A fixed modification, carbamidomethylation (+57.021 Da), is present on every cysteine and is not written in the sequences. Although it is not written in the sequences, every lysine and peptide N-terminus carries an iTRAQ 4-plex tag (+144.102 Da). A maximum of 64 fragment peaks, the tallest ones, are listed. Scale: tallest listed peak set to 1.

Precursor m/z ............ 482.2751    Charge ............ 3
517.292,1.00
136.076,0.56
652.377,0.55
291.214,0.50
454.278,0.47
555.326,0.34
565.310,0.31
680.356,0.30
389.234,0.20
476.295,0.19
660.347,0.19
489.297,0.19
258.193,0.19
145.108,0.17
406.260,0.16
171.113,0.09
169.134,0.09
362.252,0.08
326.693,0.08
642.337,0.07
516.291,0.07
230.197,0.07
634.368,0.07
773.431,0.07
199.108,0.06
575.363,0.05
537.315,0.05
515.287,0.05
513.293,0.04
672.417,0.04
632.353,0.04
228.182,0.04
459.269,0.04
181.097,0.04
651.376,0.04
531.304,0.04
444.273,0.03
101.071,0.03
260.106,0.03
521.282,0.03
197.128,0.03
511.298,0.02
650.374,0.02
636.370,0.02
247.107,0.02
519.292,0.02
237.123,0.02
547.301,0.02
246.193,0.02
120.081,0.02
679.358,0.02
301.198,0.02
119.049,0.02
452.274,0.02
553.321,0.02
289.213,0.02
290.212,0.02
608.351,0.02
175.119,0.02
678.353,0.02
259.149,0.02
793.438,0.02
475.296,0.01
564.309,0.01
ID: IMQYLPTYK (prob. 99%)
Molecular formula: C63[13C]6H109N13[15N]2O16S | Calculated mass: 1443.8039 Da | Explained intensity: 70% | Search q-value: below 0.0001 | From protein: Stabilizer of axonemal microtubules 1 (Saxo1, B1AXP3) | Protein's organism: Mus musculus | Measured neutral mass: 1443.803 Da
Ion assignments:
517.292,1.00 [b3]
136.076,0.56 [imm(Y)]
652.377,0.55 [y4]
291.214,0.50 [y1]
454.278,0.47 [y2]
555.326,0.34 [y3]
565.310,0.31 [n/a]
680.356,0.30 [b4]
389.234,0.20 [b2]
476.295,0.19 [n/a]
660.347,0.19 [n/a]
489.297,0.19 [a3]
258.193,0.19 [b1]
145.108,0.17 [intact tag]
406.260,0.16 [n/a]
171.113,0.09 [PT-CO internal]
169.134,0.09 [n/a]
362.252,0.08 [n/a]
326.693,0.08 [y4++]
642.337,0.07 [n/a]
516.291,0.07 [n/a]
230.197,0.07 [a1]
634.368,0.07 [y4-H2O]
773.431,0.07 [n/a]
199.108,0.06 [PT internal]
575.363,0.05 [n/a]
537.315,0.05 [y3-H2O]
515.287,0.05 [n/a]
513.293,0.04 [n/a]
672.417,0.04 [n/a]
632.353,0.04 [n/a]
228.182,0.04 [n/a]
459.269,0.04 [n/a]
181.097,0.04 [PT-H2O internal]
651.376,0.04 [n/a]
531.304,0.04 [n/a]
444.273,0.03 [n/a]
101.071,0.03 [imm(Q)]
260.106,0.03 [MQ internal]
521.282,0.03 [n/a]
197.128,0.03 [n/a]
511.298,0.02 [n/a]
650.374,0.02 [n/a]
636.370,0.02 [n/a]
247.107,0.02 [n/a]
519.292,0.02 [n/a]
237.123,0.02 [n/a]
547.301,0.02 [n/a]
246.193,0.02 [n/a]
120.081,0.02 [n/a]
679.358,0.02 [n/a]
301.198,0.02 [n/a]
119.049,0.02 [n/a]
452.274,0.02 [n/a]
553.321,0.02 [n/a]
289.213,0.02 [n/a]
290.212,0.02 [n/a]
608.351,0.02 [n/a]
175.119,0.02 [n/a]
678.353,0.02 [n/a]
259.149,0.02 [n/a]
793.438,0.02 [b5]
475.296,0.01 [n/a]
564.309,0.01 [n/a]

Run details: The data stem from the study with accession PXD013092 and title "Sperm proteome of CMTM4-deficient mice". Organism(s): Mus musculus. The sample: material: sperm; itraq mix: Cmtm4 knockout and wild type. The protease here was trypsin. The mass spectrometer used for acquisition was Q Exactive.